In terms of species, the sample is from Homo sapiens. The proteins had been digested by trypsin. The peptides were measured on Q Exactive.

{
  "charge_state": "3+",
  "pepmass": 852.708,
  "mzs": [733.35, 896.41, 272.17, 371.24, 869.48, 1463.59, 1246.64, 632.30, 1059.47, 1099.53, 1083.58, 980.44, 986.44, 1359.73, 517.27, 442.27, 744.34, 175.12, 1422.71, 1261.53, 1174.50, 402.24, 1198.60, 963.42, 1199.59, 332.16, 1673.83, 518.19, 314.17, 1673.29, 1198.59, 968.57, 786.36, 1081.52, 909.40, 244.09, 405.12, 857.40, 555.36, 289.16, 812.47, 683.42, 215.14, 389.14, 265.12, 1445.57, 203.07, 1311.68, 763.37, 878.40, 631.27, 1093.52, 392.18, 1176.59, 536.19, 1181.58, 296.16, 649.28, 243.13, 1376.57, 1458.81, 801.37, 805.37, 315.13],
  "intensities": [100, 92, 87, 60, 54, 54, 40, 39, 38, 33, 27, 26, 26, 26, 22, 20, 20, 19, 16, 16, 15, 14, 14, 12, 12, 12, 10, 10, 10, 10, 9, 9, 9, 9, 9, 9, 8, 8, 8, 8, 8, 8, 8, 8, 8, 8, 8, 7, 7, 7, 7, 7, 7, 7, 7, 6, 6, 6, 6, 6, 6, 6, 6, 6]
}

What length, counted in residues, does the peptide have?
Peptide length = 21 residues.

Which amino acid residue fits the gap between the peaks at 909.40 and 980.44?
The gap comes to 71.04. The residue that fits is alanine (A), residue mass 71.04.

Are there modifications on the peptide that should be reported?
Yes, the peptide is modified: oxidation on M7.

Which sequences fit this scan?
1. EYNELLM[Oxidation]AISDSDYYTDDINR (firm)

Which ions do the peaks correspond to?
175.12 is y1 | 203.07 is int(SD) | 215.14 is int(EL-CO) | 243.13 is int(EL) | 244.09 is int(NE) | 265.12 is a2 | 289.16 is y2 | 332.16 is int(LM[Oxidation]A) | 389.14 is b3-H2O | 402.24 is y3 | 405.12 is int(SDSD) | 517.27 is y4 | 518.19 is b4-H2O | 536.19 is b4 | 631.27 is y10++ | 632.30 is y5 | 649.28 is b5 | 733.35 is y6 | 878.40 is y7-H2O | 896.41 is y7 | 909.40 is b7 | 980.44 is b8 | 1059.47 is y8 | 1093.52 is b9 | 1174.50 is y9 | 1261.53 is y10 | 1376.57 is y11 | 1445.57 is y12-H2O | 1463.59 is y12

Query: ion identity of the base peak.
m/z 733.35: y6, the last 6 residues (TDDINR), charge 1+.

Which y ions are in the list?
y1, y2, y3, y4, y5, y6, y7, y8, y9, y10, y11 and y12.

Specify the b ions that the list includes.
b4, b5, b7, b8 and b9.